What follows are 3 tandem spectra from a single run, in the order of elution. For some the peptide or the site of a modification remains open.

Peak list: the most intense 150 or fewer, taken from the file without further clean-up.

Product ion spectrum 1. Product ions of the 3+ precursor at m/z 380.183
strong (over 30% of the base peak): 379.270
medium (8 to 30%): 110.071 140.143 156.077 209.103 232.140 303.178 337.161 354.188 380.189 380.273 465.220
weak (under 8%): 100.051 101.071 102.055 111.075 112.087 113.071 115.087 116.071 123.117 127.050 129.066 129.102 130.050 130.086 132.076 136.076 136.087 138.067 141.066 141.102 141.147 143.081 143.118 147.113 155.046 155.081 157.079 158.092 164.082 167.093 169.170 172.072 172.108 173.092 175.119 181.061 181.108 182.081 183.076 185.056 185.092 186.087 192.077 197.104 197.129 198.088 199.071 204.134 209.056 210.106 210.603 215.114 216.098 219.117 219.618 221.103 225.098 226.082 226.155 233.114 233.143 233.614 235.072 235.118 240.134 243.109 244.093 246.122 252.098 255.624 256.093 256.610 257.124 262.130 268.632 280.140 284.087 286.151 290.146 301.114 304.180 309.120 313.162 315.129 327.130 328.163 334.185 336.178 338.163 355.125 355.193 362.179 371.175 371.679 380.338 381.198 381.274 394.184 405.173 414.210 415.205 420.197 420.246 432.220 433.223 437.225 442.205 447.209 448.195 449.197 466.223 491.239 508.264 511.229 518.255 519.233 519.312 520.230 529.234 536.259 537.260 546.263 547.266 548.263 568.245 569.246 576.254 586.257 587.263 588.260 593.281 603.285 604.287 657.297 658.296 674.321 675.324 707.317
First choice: HAAGQAGNEAGR (prob. 0.99)
Cleavages seen: 10 of 11
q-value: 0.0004
Observed mass: 1137.527 Da
Stretches of unproven order: H1-A2
Interpreted peaks:
175.12	y1
232.14	y2
303.18	y3
432.22	y4
546.26	y5
603.29	y6
674.32	y7
209.10	b2
280.14	b3
337.16	b4
465.22	b5
233.11	b5++
536.26	b6
268.63	b6++
593.28	b7
707.32	b8
158.09	y1-NH3
215.11	y2-NH3
286.15	y3-NH3
414.21	y4-H2O
529.23	y5-NH3
586.26	y6-NH3
657.30	y7-NH3
262.13	b3-H2O
447.21	b5-H2O
448.20	b5-NH3
519.23	b6-NH3
576.25	b7-NH3
181.11	a2
437.23	a5
508.26	a6
115.09	internal AA-CO
129.07	internal AG
143.08	internal AA
172.07	internal GN
186.09	internal GQ
216.10	internal NE-CO
226.08	internal NE-H2O
243.11	internal AGN
244.09	internal NE
257.12	internal AGQ
301.11	internal GNE
315.13	internal NEA
328.16	internal AAGQ
101.07	imm Q
102.06	imm E
110.07	imm H
112.09	imm R-NH3
111.08	imm H 13C
210.11	b2 13C
233.14	y2 13C
233.61	b5++ 13C
304.18	y3 13C
338.16	b4 13C
433.22	y4 13C
449.20	b5-NH3 13C
466.22	b5 13C
537.26	b6 13C
547.27	y5 13C
587.26	y6-NH3 13C
604.29	y6 13C
658.30	y7-NH3 13C
675.32	y7 13C

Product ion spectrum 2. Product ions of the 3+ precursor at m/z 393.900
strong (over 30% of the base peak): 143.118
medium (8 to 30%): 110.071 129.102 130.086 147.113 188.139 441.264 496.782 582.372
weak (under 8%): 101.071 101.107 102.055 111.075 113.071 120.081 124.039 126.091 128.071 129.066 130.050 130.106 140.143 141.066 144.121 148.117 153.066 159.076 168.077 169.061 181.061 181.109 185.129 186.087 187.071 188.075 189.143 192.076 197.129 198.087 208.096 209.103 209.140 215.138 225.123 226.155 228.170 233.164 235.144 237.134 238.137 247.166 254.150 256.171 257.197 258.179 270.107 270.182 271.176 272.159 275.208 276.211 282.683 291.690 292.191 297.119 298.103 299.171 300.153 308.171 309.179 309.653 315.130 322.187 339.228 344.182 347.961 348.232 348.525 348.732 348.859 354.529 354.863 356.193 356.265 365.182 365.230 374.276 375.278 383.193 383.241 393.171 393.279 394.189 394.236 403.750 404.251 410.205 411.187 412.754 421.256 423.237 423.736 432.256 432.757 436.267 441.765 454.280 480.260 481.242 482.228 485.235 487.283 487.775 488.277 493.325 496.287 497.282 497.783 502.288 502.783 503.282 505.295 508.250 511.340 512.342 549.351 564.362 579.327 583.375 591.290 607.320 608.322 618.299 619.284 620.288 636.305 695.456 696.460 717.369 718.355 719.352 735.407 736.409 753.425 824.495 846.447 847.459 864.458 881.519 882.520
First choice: [Carbamidomethyl]-LQGEIAHVKK (prob. 0.75)
Observed mass: 1178.678 Da
Interpreted peaks:
147.11	y1
275.21	y2
374.28	y3
511.34	y4
256.17	y4++
582.37	y5
291.69	y5++
695.46	y6
348.23	y6++
824.50	y7
412.75	y7++
881.52	y8
441.26	y8++
505.30	y9++
299.17	b2
356.19	b3
485.24	b4
129.10	y1-H2O
130.09	y1-NH3
257.20	y2-H2O
258.18	y2-NH3
356.27	y3-H2O
493.33	y4-H2O
403.75	y7-H2O++
432.26	y8-H2O++
496.29	y9-H2O++
496.78	y9-NH3++
143.12	a1
271.18	a2
159.08	internal GE-CO
169.06	internal GE-H2O
181.11	internal AH-CO
185.13	internal IA
186.09	internal QG
187.07	internal GE
209.10	internal AH
209.14	internal HV-CO
228.17	internal VK
237.13	internal HV
297.12	internal QGE-H2O
300.15	internal GEI
308.17	internal AHV
315.13	internal QGE
322.19	internal IAH
365.23	internal HVK
421.26	internal IAHV
436.27	internal AHVK
101.07	imm Q
101.11	imm K
102.06	imm E
110.07	imm H
111.08	imm H 13C
130.11	y1-H2O 13C
144.12	a1 13C
148.12	y1 13C
188.08	internal GE 13C
238.14	internal HV 13C
276.21	y2 13C
292.19	y5++ 13C
348.73	y6++ 13C
375.28	y3 13C
404.25	y7-H2O++ 13C
432.76	y8-H2O++ 13C
441.77	y8++ 13C
497.28	y9-NH3++ 13C
497.78	y9-NH3++ 13C2
512.34	y4 13C
583.38	y5 13C
696.46	y6 13C
882.52	y8 13C

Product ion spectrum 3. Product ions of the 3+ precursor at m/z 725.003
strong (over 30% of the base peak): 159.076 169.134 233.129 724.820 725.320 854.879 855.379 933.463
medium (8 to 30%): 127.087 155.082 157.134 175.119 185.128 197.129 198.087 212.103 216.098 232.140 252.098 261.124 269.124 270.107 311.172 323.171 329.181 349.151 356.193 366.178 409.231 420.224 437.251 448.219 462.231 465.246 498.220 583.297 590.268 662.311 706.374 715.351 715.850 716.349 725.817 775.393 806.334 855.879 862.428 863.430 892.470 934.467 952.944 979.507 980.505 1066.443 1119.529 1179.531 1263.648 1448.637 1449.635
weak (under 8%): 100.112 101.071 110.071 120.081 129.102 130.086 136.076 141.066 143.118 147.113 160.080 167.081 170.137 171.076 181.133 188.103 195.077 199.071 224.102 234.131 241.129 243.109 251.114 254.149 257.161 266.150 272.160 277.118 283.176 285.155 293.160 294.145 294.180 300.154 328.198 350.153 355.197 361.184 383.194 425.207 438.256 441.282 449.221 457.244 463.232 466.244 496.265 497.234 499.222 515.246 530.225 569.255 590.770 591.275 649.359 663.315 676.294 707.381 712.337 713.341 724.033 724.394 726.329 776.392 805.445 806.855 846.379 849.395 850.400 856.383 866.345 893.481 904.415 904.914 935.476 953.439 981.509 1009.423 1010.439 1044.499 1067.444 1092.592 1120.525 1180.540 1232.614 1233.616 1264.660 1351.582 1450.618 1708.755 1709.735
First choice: GPNPVPYPGDLGC[Carbamidomethyl]HESSPHR (prob. 0.99)
Cleavages seen: 15 of 19
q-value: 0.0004
Observed mass: 2171.987 Da
Stretches of unproven order: G1-P2, P6-Y7, G9-D10, P18-H19
Interpreted peaks:
175.12	y1
409.23	y3
496.27	y4
583.30	y5
712.34	y6
849.40	y7
425.21	y7++
1009.42	y8
1066.44	y9
1179.53	y10
590.27	y10++
1351.58	y12
676.29	y12++
1448.64	y13
1708.76	y15
854.88	y15++
904.42	y16++
952.94	y17++
155.08	b2
269.12	b3
366.18	b4
465.25	b5
251.11	b3-H2O
252.10	b3-NH3
349.15	b4-NH3
448.22	b5-NH3
127.09	a2
241.13	a3
437.25	a5
270.11	internal PGD
294.18	internal PVP
311.17	internal NPV
383.19	internal PGDL
457.24	internal PVPY
530.23	internal PYPGD
110.07	imm H
136.08	imm Y
350.15	b4-NH3 13C
438.26	a5 13C
449.22	b5-NH3 13C
590.77	y10++ 13C
713.34	y6 13C
850.40	y7 13C
855.38	y15++ 13C
855.88	y15++ 13C2
856.38	y15++ 13C3
904.91	y16++ 13C
953.44	y17++ 13C
1067.44	y9 13C
1180.54	y10 13C
1449.64	y13 13C

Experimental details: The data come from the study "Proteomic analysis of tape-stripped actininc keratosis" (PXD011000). Origin (species): Homo sapiens. Tape-stripped stratum corneum; RapiGest extraction with sonication and heating, TCEP reduction, iodoacetamide alkylation, trypsin digestion, Oasis HLB desalting; label-free LC-MS/MS on Q Exactive. Sample conditions: material: skin stratum corneum (tape strip); clinical group: normal skin. Digestion was done with trypsin. Precursors were fragmented using HCD; instrument: Q Exactive.